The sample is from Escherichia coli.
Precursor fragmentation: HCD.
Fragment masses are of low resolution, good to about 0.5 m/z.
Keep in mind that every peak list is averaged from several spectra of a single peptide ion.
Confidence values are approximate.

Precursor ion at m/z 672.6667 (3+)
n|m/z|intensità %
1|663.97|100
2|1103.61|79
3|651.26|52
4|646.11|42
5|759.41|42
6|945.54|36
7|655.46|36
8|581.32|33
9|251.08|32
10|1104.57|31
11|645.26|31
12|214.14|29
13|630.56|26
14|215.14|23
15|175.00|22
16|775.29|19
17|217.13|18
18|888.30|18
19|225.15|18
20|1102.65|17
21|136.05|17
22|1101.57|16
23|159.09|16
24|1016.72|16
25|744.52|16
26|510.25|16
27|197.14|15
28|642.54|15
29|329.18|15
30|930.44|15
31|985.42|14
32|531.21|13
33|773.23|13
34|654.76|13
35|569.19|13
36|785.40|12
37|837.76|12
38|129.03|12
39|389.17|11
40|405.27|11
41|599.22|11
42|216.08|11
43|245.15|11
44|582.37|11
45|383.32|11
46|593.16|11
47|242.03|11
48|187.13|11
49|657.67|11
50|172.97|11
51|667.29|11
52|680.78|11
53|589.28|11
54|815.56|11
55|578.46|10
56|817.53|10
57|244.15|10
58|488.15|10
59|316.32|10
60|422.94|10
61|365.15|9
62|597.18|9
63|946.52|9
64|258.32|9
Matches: {"VGMALGNASIATDAYATAYR": "very likely, 90%"}
PTMs: none; Formula: C87H138N24O29S; Intensity explained: 15%; Cleavages seen: 8 of 19; From protein: Cytochrome c-type biogenesis protein CcmH (ccmH, P0ABM9); Position in protein: 231-250; Species: Escherichia coli
Peaks accounted for: 581.32 [y5+] | 175.00 [y1+] | 1102.65 [y10+] | 136.05 [imm(Y)] | 744.52 [y6+ or y14++] | 510.25 [y4+] | 930.44 [y8+] | 985.42 [b11+] | 773.23 [y15++] | 582.37 [y5+ 13C] | 815.56 [y7+]